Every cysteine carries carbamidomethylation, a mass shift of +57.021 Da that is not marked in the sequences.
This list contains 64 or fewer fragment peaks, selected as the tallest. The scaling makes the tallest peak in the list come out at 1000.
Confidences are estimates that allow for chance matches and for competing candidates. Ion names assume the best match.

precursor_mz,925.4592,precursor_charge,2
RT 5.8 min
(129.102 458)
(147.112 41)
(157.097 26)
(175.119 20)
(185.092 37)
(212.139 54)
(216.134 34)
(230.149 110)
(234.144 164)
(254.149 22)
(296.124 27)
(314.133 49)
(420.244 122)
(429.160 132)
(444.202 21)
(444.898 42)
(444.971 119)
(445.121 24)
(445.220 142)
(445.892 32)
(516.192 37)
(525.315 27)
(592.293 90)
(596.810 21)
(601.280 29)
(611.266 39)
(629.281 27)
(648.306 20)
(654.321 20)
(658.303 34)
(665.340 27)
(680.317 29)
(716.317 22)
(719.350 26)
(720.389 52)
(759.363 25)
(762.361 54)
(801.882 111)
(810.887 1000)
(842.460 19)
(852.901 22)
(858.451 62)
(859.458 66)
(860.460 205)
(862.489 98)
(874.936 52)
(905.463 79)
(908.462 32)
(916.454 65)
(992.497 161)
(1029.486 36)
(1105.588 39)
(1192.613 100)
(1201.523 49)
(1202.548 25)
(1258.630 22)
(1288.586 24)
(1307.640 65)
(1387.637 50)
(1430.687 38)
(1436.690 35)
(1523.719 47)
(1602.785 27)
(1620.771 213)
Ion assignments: 147.112: y1 +K | 234.144: y2 +S | 420.244: y4 +SV | 592.293: y6 +GD | 720.389: y7 +K | 905.463: y9 +GQ | 992.497: y10 +S | 1105.588: y11 +L | 1192.613: y12 +S | 596.810: y12++ | 1307.640: y13 +D | 654.321: y13++ | 1436.690: y14 +E | 1523.719: y15 +S | 762.361: y15++ | 1620.771: y16 +P | 810.887: y16++ | 874.936: y17++ +K | 230.149: b2 +TK | 658.303: b6 | 1258.630: b12 | 1430.687: b14 +GD | 759.363: b15++ +S | 129.102: y1-H2O | 216.134: y2-H2O | 801.882: y16-H2O++ | 212.139: b2-H2O | 916.454: prec-H2O++ | 157.097: internal-PS-CO | 185.092: internal-PS | 296.124: internal-PSE-H2O | 314.133: internal-PSE | 429.160: internal-PSED | 516.192: internal-PSEDS | 629.281: internal-PSEDSL
Peptide call: TKPSEDSLSGQKGDSVSK
Probability correct: 0.99
Modified residues: none
Chemical formula: C75H128N22O32
Monoisotopic mass: 1848.9065 Da
Intensity explained: 73%
Backbone bonds with an ion: 15 of 17
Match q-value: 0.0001
Organism: Homo sapiens
Measured neutral mass: 1848.904 Da
Residues the ladder does not order: G10-Q11, G13-D14

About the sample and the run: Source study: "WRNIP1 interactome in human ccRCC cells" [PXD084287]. The sample derives from Homo sapiens. The sample: strain: 786-O; material: cell lysate immunoprecipitate; health: clear cell renal cell carcinoma; treatment: MG132; time: 6 h; extract: anti-WRNIP1 immunoprecipitation. Cleavage enzyme: trypsin. For these measurements the instrument was Q Exactive HF and fragmentation was done by HCD.